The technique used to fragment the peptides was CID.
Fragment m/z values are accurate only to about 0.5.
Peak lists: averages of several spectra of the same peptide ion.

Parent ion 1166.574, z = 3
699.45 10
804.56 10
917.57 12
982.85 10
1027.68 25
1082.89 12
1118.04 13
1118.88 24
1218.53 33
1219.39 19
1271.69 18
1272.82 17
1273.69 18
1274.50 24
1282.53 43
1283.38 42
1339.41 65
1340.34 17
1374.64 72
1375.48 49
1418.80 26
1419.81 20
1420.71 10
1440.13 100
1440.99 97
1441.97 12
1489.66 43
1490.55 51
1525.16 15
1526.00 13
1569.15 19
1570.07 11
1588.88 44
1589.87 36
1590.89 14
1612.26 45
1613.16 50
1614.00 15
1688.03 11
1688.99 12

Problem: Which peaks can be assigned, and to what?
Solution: 699.45 = y6, 1027.68 = y9, 1271.69 = y11, 1418.80 = y12, 1588.88 = y14, 1688.03 = y15, 982.85 = y17++, 1082.89 = y19++, 1218.53 = y22++, 1282.53 = y23++, 1374.64 = y25++, 1440.13 = y26++, 1489.66 = y27++, 1525.16 = y28++, 1612.26 = y30++, 804.56 = b8-H2O, 917.57 = b9-H2O, 1118.04 = y20++ or y31+++, 1272.82 = y11 13C, 1419.81 = y12 13C, 1589.87 = y14 13C, 1688.99 = y15 13C

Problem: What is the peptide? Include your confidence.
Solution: FQSSAVMALQEAAEAYLVGLFEDTNLC[Carbamidomethyl]AIHAK [secure]

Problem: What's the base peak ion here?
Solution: Identity of m/z 1440.13: y26++ - the last 26 residues (MALQEAAEAYLVGLFEDTNLCAIHAK), charge 2+.

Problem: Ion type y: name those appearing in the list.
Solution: y6, y9, y11, y12, y14, y15, y17, y19, y22, y23, y25, y26, y27, y28 and y30.

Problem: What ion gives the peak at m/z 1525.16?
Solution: Ion y28++ is the peak at m/z 1525.16: the last 28 residues (AVMALQEAAEAYLVGLFEDTNLCAIHAK), charge 2+.